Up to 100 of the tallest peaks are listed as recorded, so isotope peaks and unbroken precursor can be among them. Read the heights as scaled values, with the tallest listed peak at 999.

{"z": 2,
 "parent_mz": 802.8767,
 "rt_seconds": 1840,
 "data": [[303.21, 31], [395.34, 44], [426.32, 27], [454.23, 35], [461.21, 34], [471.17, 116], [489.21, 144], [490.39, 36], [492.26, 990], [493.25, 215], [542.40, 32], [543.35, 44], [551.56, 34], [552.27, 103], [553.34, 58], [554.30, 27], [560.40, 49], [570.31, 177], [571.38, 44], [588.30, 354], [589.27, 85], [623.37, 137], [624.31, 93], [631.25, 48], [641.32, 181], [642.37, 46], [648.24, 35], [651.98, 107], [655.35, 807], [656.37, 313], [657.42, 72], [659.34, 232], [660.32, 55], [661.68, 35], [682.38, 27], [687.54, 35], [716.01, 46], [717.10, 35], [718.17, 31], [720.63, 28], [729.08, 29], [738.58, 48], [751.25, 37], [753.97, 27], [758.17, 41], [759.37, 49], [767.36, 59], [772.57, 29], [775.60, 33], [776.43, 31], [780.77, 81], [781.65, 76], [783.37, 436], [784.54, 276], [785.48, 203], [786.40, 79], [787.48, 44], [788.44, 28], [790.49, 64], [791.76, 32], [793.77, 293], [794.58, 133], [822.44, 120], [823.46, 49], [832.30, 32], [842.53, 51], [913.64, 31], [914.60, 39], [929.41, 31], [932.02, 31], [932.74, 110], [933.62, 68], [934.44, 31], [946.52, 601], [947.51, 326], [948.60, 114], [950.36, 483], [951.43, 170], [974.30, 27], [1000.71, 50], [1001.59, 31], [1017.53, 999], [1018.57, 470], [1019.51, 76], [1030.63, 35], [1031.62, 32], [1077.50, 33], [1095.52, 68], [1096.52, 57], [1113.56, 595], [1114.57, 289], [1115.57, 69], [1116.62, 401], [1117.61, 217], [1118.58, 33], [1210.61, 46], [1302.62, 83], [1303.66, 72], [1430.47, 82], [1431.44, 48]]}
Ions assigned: b4 303.21; y3 395.34; a5 461.21; b5-H2O 471.17; b5 489.21; b5 isotope 490.39; y4 492.26; y4 isotope 493.25; a6 560.40; b6-H2O 570.31; b6-H2O isotope 571.38; b6 588.30; b6 isotope 589.27; b7-H2O 641.32; b7-H2O isotope 642.37; y10²⁺ 651.98; y5 655.35; y5 isotope 656.37; b7 659.34; b7 isotope 660.32; y13²⁺ 759.37; y6 783.37; y6 isotope 784.54; precursor-H2O²⁺ 793.77; b8 822.44; b8 isotope 823.46; y7-NH3 929.41; y7 946.52; y7 isotope 947.51; b9 950.36; b9 isotope 951.43; y8 1017.53; y8 isotope 1018.57; b10-H2O 1095.52; b10 1113.56; b10 isotope 1114.57; y9 1116.62; y9 isotope 1117.61; b11 1210.61; y10 1302.62; y10 isotope 1303.66
Candidate: SSGAWVAYQYPGYR, high, 99%
Formula: C75H101N19O21
Backbone bonds with an ion: 9 of 13
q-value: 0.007
From protein: Beta-crystallin A2 (Cryba2, F7ET28)
Protein positions: 146-159
Measured neutral mass: 1603.739 Da
Peptide ends: one end was not made by the enzyme
Order taken from the database: S2-A4, G12-R14

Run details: Species sampled: Rattus norvegicus. Conditions of this sample: strain: Brown Norway; material: retina. The protease here was trypsin. Acquisition was done on LTQ Orbitrap Velos. Fragments were measured at unit resolution, so match them within 0.5 m/z.